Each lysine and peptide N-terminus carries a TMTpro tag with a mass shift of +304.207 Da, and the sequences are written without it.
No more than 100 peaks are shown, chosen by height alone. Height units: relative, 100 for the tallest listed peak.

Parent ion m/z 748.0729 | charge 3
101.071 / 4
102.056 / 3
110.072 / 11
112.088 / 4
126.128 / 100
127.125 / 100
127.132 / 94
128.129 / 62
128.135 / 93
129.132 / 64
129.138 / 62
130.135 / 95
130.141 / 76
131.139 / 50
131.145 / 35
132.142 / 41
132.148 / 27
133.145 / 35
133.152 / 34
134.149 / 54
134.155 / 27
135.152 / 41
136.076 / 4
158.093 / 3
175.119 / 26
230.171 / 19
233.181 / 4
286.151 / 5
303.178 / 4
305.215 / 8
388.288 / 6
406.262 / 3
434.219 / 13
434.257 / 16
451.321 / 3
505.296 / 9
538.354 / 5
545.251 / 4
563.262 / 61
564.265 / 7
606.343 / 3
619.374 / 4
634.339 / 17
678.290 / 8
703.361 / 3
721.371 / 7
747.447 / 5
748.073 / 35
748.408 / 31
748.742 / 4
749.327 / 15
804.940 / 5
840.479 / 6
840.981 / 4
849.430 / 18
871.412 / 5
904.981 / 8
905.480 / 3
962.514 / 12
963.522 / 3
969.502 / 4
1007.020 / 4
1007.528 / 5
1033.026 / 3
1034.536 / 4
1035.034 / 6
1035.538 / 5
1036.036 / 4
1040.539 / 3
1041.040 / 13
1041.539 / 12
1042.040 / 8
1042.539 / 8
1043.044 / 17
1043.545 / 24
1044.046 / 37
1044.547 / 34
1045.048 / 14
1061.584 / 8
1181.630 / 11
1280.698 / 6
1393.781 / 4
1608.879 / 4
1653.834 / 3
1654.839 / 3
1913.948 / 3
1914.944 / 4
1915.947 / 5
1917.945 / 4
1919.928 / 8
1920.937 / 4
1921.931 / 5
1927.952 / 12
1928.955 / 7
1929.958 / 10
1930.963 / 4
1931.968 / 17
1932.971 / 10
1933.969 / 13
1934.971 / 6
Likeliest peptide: EAESQLVKADEMQR - 99%
Modified residues: only the fixed ones | Molecular formula: C82[13C]14H162N22[15N]4O32S | Matched intensity: 79% | Cleavages seen: 12 of 13 | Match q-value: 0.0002 | Species: Mus musculus | Observed mass: 2241.197 Da | Residues whose order the peaks leave open: K8-A9
Marked peaks: {"101.07": "imm. Q", "102.06": "imm. E", "112.09": "imm. R-17", "126.13": "tag reporter", "127.13": "tag reporter", "127.13": "tag reporter", "128.13": "tag reporter", "128.14": "tag reporter", "129.13": "tag reporter", "129.14": "tag reporter", "130.14": "tag reporter", "130.14": "tag reporter", "131.14": "tag reporter", "131.15": "tag reporter", "132.14": "tag reporter", "132.15": "tag reporter", "133.15": "tag reporter", "133.15": "tag reporter", "134.15": "tag reporter", "134.16": "tag reporter", "135.15": "tag reporter", "158.09": "y1-17", "175.12": "y1", "286.15": "y2-17", "303.18": "y2", "305.22": "tag ion", "406.26": "a1", "434.22": "y3", "434.26": "b1", "505.30": "b2", "545.25": "y4-18", "563.26": "y4", "564.27": "y4 isotope", "606.34": "a3", "619.37": "KAD internal", "634.34": "b3", "678.29": "y5", "703.36": "b4-18", "721.37": "b4", "748.07": "parent^3+", "748.41": "parent^3+ isotope", "748.74": "parent^3+ 2nd isotope", "804.94": "y11^2+", "840.48": "b10^2+", "840.98": "b10^2+ isotope", "849.43": "b5", "904.98": "y13^2+", "905.48": "y13^2+ isotope", "962.51": "b6", "963.52": "b6 isotope", "1061.58": "b7", "1181.63": "y7", "1280.70": "y8", "1393.78": "y9", "1608.88": "y11"}

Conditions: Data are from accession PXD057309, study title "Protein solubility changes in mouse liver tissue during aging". Sample species: Mus musculus. Sample details: run type: fraction series; material: liver; fraction: 22. The peptides result from digestion with trypsin. Data were collected with HCD fragmentation on Orbitrap Exploris 480.